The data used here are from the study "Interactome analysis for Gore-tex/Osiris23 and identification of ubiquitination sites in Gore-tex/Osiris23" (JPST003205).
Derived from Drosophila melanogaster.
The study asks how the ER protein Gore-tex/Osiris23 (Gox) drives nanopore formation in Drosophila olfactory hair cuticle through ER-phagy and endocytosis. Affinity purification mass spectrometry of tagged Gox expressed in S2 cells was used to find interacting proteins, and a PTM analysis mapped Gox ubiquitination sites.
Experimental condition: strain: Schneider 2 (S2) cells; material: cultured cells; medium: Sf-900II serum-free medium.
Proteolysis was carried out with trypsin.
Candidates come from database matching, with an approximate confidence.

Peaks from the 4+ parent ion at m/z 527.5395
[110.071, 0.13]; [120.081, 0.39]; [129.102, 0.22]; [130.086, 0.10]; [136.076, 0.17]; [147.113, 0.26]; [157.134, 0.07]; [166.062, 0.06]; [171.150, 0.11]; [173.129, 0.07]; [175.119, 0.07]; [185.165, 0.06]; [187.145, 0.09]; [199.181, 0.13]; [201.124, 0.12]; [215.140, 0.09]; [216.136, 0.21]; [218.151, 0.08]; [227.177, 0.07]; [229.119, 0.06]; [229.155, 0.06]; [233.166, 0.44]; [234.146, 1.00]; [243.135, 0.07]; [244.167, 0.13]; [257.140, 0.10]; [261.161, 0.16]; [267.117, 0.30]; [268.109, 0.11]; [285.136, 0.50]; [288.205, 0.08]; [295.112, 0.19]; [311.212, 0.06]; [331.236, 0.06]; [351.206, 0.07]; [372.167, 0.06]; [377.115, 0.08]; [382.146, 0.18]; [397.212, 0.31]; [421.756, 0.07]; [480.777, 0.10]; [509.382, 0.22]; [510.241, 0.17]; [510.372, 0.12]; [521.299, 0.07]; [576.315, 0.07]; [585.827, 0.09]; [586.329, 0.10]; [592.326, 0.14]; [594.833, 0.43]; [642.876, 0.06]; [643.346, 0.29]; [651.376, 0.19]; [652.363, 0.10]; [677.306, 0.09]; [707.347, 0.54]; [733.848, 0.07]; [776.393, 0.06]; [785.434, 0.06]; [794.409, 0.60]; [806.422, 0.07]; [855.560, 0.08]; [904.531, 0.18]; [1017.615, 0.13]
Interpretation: FHSLKPHLLDIVDNM[Oxidation]LAK
Confidence: 0.99
Chemical formula: C96H155N25O26S | Calculated mass: 2106.1296 Da | Mass error: -0.3 ppm | Backbone bonds with an ion: 9 of 17 | Species: Drosophila melanogaster | Observed mass: 2106.129 Da
Peak identities:
immonium H 110.07
immonium F 120.08
y1-H2O 129.10
y1-NH3 130.09
y1 147.11
y2-NH3 201.12
y2 218.15
a2 257.14
b2 285.14
y3 331.24
b3 372.17
internal DNM[Oxidation] 377.12
b8^2+ 480.78
internal PHLLD 576.32
b10-H2O^2+ 585.83
b10-H2O^2+ M+1 586.33
b10^2+ 594.83
y6-CH4SO 643.35
b11^2+ 651.38
y6 707.35
y7 806.42